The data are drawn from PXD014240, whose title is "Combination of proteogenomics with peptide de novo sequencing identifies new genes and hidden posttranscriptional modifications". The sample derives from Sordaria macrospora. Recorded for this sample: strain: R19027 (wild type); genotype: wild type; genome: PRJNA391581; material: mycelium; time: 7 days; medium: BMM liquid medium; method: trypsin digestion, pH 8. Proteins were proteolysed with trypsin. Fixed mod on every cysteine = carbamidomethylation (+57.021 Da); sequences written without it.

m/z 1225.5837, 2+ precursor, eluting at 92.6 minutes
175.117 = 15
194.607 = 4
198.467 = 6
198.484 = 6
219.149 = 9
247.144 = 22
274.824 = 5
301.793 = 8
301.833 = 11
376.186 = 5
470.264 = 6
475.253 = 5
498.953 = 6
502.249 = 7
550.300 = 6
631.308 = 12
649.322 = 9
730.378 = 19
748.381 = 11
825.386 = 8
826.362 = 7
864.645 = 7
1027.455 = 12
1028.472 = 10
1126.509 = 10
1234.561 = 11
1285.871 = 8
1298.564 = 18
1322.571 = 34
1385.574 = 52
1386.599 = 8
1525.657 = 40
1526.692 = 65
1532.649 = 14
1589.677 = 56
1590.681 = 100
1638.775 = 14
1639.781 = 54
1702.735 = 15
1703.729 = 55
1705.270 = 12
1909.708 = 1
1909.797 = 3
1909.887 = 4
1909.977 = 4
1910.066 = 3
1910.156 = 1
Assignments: 175.117 y1, 550.300 y4, 825.386 y6, 1027.455 y8, 1126.509 y9, 1298.564 y11, 1385.574 y12, 1532.649 y13, 1589.677 y14, 1702.735 y15, 247.144 b2, 475.253 b4, 649.322 b6, 748.381 b7, 1234.561 y11-CH4SO, 631.308 b6-H2O, 730.378 b7-H2O, 219.149 a2, 376.186 FLD internal, 1590.681 y14+i
Candidate sequences:
1. VFLDSSVIGFSGDVSDM(+15.99)QFLDR	99%
Mods: oxidation on M17
Calculated monoisotopic mass: 2449.1471 Da
Precursor mass error: +2.3 ppm
Matched intensity: 51%
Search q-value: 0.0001
Organism: Sordaria macrospora
Order not fixed by the main ion series: V1-F2, L3-D4, G12-D13, S15-D16, M17-Q18, F19-D21